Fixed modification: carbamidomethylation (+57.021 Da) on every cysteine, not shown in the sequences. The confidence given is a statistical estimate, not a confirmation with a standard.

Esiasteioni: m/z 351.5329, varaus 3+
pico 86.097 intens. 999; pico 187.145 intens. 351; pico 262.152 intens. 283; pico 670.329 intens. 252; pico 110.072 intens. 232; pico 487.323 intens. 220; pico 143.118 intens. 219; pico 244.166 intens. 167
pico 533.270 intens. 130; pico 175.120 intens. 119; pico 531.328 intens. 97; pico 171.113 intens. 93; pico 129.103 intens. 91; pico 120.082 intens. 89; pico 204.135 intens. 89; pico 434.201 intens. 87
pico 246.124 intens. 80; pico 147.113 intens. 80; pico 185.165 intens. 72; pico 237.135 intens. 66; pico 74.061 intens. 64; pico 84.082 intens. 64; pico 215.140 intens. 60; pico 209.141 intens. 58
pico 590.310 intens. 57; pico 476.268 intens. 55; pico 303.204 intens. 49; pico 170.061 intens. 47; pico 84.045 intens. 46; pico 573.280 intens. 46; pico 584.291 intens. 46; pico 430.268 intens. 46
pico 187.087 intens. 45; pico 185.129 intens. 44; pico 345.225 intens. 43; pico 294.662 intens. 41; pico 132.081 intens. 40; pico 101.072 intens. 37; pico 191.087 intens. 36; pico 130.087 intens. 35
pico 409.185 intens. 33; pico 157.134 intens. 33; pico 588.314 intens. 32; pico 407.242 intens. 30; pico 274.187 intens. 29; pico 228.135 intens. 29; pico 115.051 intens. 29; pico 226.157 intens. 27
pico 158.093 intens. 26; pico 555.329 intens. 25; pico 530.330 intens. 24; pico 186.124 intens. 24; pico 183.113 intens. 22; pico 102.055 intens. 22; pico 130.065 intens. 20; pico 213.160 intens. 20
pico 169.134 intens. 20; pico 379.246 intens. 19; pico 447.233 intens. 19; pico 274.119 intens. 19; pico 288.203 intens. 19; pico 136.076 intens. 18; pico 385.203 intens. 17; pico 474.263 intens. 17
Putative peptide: LGLVHVGDSR
Conf.: almost certain
Modified residues: none
Elemental formula: C45H77N15O14
Error: -0.5 ppm
Share of listed intensity explained: 51%
Protein: PP2C-family Ser/Thr phosphatase (pstP1, A0ABY3Z268)
Location: 120-129
Taxon: Streptomyces rimosus
Observed mass: 1051.577 Da
Residues whose order the peaks leave open: L1-G2, G7-D8
Fragment ions:
pico 86.097 intens. 999 "L/I immonium"; pico 187.145 intens. 351 "?"; pico 262.152 intens. 283 "y2"; pico 670.329 intens. 252 "y6"; pico 110.072 intens. 232 "H immonium"; pico 487.323 intens. 220 "?"; pico 143.118 intens. 219 "a2"; pico 244.166 intens. 167 "?"
pico 533.270 intens. 130 "y5"; pico 175.120 intens. 119 "y1"; pico 531.328 intens. 97 "?"; pico 171.113 intens. 93 "b2"; pico 129.103 intens. 91 "?"; pico 120.082 intens. 89 "?"; pico 204.135 intens. 89 "?"; pico 434.201 intens. 87 "y4"
pico 246.124 intens. 80 "?"; pico 147.113 intens. 80 "?"; pico 185.165 intens. 72 "internal-LV-CO"; pico 237.135 intens. 66 "internal-VH"; pico 74.061 intens. 64 "?"; pico 84.082 intens. 64 "?"; pico 215.140 intens. 60 "?"; pico 209.141 intens. 58 "internal-VH-CO"
pico 590.310 intens. 57 "?"; pico 476.268 intens. 55 "?"; pico 303.204 intens. 49 "?"; pico 170.061 intens. 47 "?"; pico 84.045 intens. 46 "?"; pico 573.280 intens. 46 "?"; pico 584.291 intens. 46 "?"; pico 430.268 intens. 46 "?"
pico 187.087 intens. 45 "?"; pico 185.129 intens. 44 "?"; pico 345.225 intens. 43 "?"; pico 294.662 intens. 41 "?"; pico 132.081 intens. 40 "?"; pico 101.072 intens. 37 "?"; pico 191.087 intens. 36 "?"; pico 130.087 intens. 35 "?"
pico 409.185 intens. 33 "internal-HVGD"; pico 157.134 intens. 33 "?"; pico 588.314 intens. 32 "?"; pico 407.242 intens. 30 "internal-GLVH"; pico 274.187 intens. 29 "?"; pico 228.135 intens. 29 "?"; pico 115.051 intens. 29 "?"; pico 226.157 intens. 27 "?"
pico 158.093 intens. 26 "y1-NH3"; pico 555.329 intens. 25 "?"; pico 530.330 intens. 24 "?"; pico 186.124 intens. 24 "?"; pico 183.113 intens. 22 "?"; pico 102.055 intens. 22 "?"; pico 130.065 intens. 20 "?"; pico 213.160 intens. 20 "internal-LV"
pico 169.134 intens. 20 "?"; pico 379.246 intens. 19 "?"; pico 447.233 intens. 19 "?"; pico 274.119 intens. 19 "?"; pico 288.203 intens. 19 "?"; pico 136.076 intens. 18 "?"; pico 385.203 intens. 17 "y7++"; pico 474.263 intens. 17 "?"

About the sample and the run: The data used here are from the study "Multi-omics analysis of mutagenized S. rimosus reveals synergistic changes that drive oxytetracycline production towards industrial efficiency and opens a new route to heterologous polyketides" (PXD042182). The analysed material came from Streptomyces rimosus subsp. rimosus. Conditions of this sample: material: cells. Digestion was done with trypsin. The mass spectrometer was Q Exactive HF. Note that fragments of known charge are reported as if singly charged.